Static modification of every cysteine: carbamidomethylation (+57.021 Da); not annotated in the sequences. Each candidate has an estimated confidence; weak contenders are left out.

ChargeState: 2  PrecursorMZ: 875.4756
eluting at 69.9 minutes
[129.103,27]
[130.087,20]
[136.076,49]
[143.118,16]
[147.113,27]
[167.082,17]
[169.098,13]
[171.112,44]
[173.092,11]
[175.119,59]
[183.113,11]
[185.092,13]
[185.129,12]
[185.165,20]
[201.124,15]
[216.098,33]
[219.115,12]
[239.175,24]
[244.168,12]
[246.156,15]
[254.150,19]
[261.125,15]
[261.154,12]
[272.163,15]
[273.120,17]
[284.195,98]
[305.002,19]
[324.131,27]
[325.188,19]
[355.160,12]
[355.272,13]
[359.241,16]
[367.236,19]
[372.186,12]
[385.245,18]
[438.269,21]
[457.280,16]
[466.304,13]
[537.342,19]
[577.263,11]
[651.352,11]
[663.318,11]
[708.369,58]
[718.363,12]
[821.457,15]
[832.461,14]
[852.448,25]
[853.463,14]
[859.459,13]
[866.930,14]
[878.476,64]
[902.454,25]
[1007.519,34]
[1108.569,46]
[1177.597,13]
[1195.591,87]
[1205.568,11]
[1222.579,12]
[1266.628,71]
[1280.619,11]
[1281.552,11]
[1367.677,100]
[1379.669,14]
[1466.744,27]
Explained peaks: none made
Match: no reliable match
Measured neutral mass: 1748.937 Da

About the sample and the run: Proteins were cut into peptides with trypsin. Which instrument and fragmentation? Q Exactive HF-X and HCD.